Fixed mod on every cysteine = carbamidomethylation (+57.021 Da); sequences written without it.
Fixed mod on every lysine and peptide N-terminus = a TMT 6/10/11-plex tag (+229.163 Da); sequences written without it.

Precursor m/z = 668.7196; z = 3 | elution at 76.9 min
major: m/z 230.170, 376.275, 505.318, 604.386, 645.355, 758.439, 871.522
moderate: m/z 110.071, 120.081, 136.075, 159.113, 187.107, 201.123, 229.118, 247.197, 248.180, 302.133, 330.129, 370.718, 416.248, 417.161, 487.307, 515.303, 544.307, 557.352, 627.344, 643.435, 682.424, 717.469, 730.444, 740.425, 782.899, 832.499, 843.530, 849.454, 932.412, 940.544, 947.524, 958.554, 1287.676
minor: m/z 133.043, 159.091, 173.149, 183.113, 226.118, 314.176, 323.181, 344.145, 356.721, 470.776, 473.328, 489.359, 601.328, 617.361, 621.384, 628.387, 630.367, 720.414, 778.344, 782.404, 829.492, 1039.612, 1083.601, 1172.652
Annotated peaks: 376.28 y1+ +K, 505.32 y2+ +E, 604.39 y3+ +V, 717.47 y4+ +L, 832.50 y5+ +D, 947.52 y6+ +D, 416.25 b1+ +W, 544.31 b2+ +Q, 645.36 b3+ +T, 758.44 b4+ +L, 871.52 b5+ +L, 958.55 b6+ +S, 1172.65 b8+ +VD, 1287.68 b9+ +D, 487.31 y2-H2O+, 627.34 b3-H2O+, 740.43 b4-H2O+, 940.54 b6-H2O+, 1039.61 b7-H2O+, 617.36 a3+, 730.44 a4+, 843.53 a5+, 159.11 int. SV-CO, 183.11 int. LS-H2O, 187.11 int. SV, 201.12 int. LS, 229.12 int. DL, 302.13 int. SVD, 330.13 int. VDD, 344.15 int. DDL, 417.16 int. SVDD, 159.09 immonium W, 230.17 tag ion
First choice: WQTLLSVDDLVEK - 99%
Modifications: only the fixed ones
Monoisotopic mass: 2003.1345 Da
Explained intensity: 78%
Protein: N-acetylglucosamine-6-sulfatase (Gns, Q8BFR4)
Position in protein: 285-297
Precursor neutral mass: 2003.137 Da
Residues the ladder does not order: none

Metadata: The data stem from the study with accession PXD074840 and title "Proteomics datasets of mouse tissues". The sample originates from Mus musculus. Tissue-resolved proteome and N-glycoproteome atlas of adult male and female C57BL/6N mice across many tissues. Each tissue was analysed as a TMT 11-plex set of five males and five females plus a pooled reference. Tissue lysis in RIPA, acetone precipitation, trypsin digestion, TMT11plex labelling, ZIC-HILIC glycopeptide enrichment; Vanquish Neo nanoLC, Orbitrap Exploris 240, DDA stepped HCD. Sample conditions: strain: C57BL/6N; sex: male and female mixed in TMT set. The protease here was trypsin. MS/MS on Orbitrap Exploris 240, fragmentation by HCD.